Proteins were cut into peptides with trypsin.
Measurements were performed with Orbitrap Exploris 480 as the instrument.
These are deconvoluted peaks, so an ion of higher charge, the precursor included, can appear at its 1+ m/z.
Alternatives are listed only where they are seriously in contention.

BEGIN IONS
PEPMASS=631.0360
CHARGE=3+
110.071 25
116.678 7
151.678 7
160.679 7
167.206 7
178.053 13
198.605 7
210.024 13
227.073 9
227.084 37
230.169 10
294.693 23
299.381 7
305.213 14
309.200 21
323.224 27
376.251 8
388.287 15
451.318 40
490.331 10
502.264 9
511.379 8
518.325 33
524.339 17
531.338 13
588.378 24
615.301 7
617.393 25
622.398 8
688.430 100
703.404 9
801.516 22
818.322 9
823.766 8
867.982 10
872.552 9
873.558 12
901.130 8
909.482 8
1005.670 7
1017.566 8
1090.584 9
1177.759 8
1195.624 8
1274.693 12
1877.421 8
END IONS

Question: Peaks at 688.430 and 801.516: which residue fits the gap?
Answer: Here the gap is 113.086, a match for leucine or isoleucine (L/I) with its residue mass of 113.084.

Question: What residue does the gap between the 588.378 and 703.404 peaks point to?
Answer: For a gap of 115.026, the match is aspartate (D), with residue mass 115.027.

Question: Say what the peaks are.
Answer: 451.32 [y1], 588.38 [y2], 294.69 [y2²⁺], 703.40 [y3], 1090.58 [y7], 1274.69 [y9], 518.33 [b2], 617.39 [b3], 688.43 [b4], 801.52 [b5], 872.55 [b6], 490.33 [a2], 110.07 [immonium H], 305.21 [tag ion]

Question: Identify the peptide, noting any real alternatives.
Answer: [TMTpro]-NVVALATSQDHK[TMTpro]
Reliability: 99%
Alternatives: n/a

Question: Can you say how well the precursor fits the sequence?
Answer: Taking 631.0346 as the calculated m/z, the error equals +2.2 ppm.